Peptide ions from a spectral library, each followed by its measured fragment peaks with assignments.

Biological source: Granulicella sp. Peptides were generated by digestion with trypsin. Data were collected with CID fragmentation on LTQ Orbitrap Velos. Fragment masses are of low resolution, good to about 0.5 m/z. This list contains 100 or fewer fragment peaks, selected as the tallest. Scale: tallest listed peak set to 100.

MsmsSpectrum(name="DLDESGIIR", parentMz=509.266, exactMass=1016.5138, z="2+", peaks=[(175.08,2,"y1"),(183.08,2),(201.09,24,"a2"),(229.03,18,"b2"),(245.04,4),(288.17,11,"y2"),(326.11,2,"b3-H2O"),(332.12,2),(344.12,11,"b3"),(386.23,2),(395.24,2,"y7++"),(401.31,5,"y3"),(445.22,2,"a4"),(451.59,2),(452.25,1),(455.17,2,"b4-H2O"),(458.36,20,"y4"),(468.03,2),(468.99,2),(473.21,16,"b4"),(482.36,1),(491.29,9),(492.21,3),(495.05,2),(500.28,23,"parent-H2O++"),(532.30,1),(542.29,3,"b5-H2O"),(545.36,37,"y5"),(546.37,2,"y5 isotope"),(560.20,10,"b5"),(599.25,2,"b6-H2O"),(617.20,2),(656.42,1,"y6-H2O"),(674.44,28,"y6"),(675.55,2,"y6 isotope"),(712.37,4,"b7-H2O"),(730.36,10,"b7"),(771.48,8,"y7-H2O"),(772.49,1),(789.44,100,"y7"),(790.46,9,"y7 isotope"),(825.50,3,"b8-H2O"),(843.40,9,"b8")])
Match confidence: 99%

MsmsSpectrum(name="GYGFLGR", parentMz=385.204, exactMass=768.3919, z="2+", peaks=[(136.04,7,"Imm-Y"),(175.13,2,"y1"),(193.08,34,"a2"),(221.06,21,"b2"),(232.14,6,"y2"),(278.06,5,"b3"),(313.13,1),(334.86,3),(345.26,16,"y3"),(356.79,3,"y6++"),(366.29,1),(367.25,5),(368.24,1),(376.26,29,"parent-H2O++"),(397.22,6,"a4"),(425.16,8,"b4"),(492.42,9,"y4"),(510.41,2),(538.27,6,"b5"),(549.38,100,"y5"),(550.35,4,"y5 isotope"),(565.40,2)])
Match confidence: 99%

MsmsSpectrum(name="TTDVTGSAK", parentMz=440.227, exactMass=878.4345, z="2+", peaks=[(130.06,2,"y1-NH3"),(157.13,3),(175.06,6,"a2"),(203.07,14,"b2"),(300.24,3,"b3-H2O"),(318.14,4,"b3"),(362.27,5,"y4"),(389.41,5),(391.77,1),(409.28,33),(413.41,1),(417.28,4,"b4"),(422.27,6),(423.26,2),(431.27,100,"parent-H2O++"),(463.30,13,"y5"),(464.29,1,"y5 isotope"),(500.29,1,"b5-H2O"),(518.33,2,"b5"),(562.35,10,"y6"),(677.40,76,"y7"),(678.37,11,"y7 isotope"),(778.50,3,"y8")])
Match confidence: 99%

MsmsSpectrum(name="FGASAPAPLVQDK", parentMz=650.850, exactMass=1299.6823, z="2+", peaks=[(205.04,1),(269.12,1),(276.04,2),(287.20,1),(288.16,1),(300.09,4),(328.23,1),(345.15,9,"b4-H2O"),(346.22,1),(363.18,2,"b4"),(371.21,4),(372.15,1),(373.15,1),(388.16,3),(389.21,3),(390.23,2),(406.15,5,"a5"),(416.15,11,"b5-H2O"),(417.21,1,"b5-H2O isotope"),(434.23,19,"b5"),(435.29,2,"b5 isotope"),(469.79,1),(489.29,2,"y4"),(513.33,2),(540.20,1),(548.95,1),(551.90,2),(584.29,2),(600.49,1),(602.31,3),(624.47,1),(633.11,3),(641.89,5,"parent-H2O++"),(699.44,10,"y6"),(700.49,2,"y6 isotope"),(770.52,2,"y7"),(812.36,1),(867.53,100,"y8"),(868.54,32,"y8 isotope"),(893.59,2),(906.46,1),(911.51,2,"b10"),(938.57,8,"y9"),(939.56,3,"y9 isotope"),(1025.54,6,"y10"),(1026.57,3,"y10 isotope"),(1102.63,1)])
Match confidence: 99%

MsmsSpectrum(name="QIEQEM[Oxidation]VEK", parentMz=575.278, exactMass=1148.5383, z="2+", peaks=[(197.13,2),(225.12,1,"b2-NH3"),(240.13,2),(258.07,2),(276.13,2,"y2"),(354.17,2,"b3-NH3"),(375.18,4,"y3"),(390.04,1),(437.34,2),(445.87,4,"y7-H2O++"),(454.64,5,"y7++"),(455.26,1),(482.11,1),(522.22,4,"y4"),(523.29,1,"y4 isotope"),(534.52,8),(543.39,1),(549.20,1),(557.53,4),(558.29,3),(566.40,100,"parent-H2O++"),(567.42,2),(611.29,2,"b5-NH3"),(633.32,1),(651.31,7,"y5"),(652.25,2,"y5 isotope"),(758.30,3,"b6-NH3"),(762.29,2,"y6-NH3"),(779.34,6,"y6"),(780.41,2,"y6 isotope"),(857.40,3,"b7-NH3"),(908.34,6,"y7"),(909.43,2,"y7 isotope"),(985.75,1),(986.45,2)])
Match confidence: 99%